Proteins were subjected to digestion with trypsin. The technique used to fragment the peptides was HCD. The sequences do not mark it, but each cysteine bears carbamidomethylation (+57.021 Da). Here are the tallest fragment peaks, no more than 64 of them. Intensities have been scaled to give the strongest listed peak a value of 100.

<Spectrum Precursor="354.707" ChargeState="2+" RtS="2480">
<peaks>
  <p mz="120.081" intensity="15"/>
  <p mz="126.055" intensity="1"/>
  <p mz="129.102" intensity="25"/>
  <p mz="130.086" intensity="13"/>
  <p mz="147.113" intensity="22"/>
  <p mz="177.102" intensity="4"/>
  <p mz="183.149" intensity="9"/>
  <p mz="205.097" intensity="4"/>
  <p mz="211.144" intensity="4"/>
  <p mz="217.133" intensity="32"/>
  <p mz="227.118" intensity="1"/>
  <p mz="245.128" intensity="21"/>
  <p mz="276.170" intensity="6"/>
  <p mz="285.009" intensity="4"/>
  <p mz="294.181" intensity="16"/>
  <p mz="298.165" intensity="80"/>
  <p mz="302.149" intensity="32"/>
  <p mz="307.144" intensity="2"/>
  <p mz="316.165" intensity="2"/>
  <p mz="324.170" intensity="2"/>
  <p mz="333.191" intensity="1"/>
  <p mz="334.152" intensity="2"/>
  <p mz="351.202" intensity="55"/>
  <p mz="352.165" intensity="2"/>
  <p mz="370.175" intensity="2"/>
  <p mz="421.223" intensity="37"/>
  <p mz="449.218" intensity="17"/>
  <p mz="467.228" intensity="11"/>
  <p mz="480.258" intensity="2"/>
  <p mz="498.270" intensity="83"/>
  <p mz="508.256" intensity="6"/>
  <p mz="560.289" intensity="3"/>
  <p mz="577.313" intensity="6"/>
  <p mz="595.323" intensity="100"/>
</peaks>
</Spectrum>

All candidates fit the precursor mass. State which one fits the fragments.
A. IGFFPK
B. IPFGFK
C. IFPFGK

Candidate B. Matched ions (b and y): 3 for A, 7 for B and 4 for C.

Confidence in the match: very high
Peak annotations: immonium F = 120.081, y1-H2O = 129.102, y1-NH3 = 130.086, y1 = 147.113, int(FG-CO) = 177.102, a2 = 183.149, int(FG) = 205.097, b2 = 211.144, int(PF-CO) = 217.133, int(PF) = 245.128, y2-H2O = 276.170, y2 = 294.181, y5^2+ = 298.165, int(PFG) = 302.149, y3-H2O = 333.191, y3 = 351.202, int(FGF) = 352.165, int(PFGF) = 449.218, y4-H2O = 480.258, y4 = 498.270, y5 = 595.323